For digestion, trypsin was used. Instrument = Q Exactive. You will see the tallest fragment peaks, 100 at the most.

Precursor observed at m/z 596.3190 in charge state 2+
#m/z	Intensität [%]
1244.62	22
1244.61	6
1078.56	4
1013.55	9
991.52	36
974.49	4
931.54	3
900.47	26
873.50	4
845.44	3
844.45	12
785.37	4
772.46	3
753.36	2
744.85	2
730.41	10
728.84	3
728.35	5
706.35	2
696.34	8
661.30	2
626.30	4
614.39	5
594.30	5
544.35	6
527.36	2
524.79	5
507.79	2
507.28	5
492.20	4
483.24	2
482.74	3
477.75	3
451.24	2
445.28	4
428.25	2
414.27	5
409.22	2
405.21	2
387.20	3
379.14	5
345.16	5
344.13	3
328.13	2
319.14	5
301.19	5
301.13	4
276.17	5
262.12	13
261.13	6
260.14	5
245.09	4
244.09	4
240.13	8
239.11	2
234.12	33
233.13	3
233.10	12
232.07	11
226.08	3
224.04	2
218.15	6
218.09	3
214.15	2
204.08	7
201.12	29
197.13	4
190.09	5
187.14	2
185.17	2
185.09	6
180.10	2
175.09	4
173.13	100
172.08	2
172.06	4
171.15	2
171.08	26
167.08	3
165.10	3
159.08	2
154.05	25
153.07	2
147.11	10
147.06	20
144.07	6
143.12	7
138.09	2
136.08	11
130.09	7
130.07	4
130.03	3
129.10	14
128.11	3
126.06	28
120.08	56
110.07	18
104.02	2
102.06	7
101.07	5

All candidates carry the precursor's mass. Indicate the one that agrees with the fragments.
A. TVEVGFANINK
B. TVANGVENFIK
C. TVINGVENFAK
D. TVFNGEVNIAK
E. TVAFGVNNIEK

Option D: TVFNGEVNIAK.

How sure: 90%
Matched peaks:
y1	147.11
y2	218.15
y4	445.28
y5	544.35
y7	730.41
y8	844.45
y9	991.52
b2	201.12
b9	974.49
y1-H2O	129.10
y1-NH3	130.09
y4-NH3	428.25
a2	173.13
int. FNG	319.14
imm(E)	102.06
imm(F)	120.08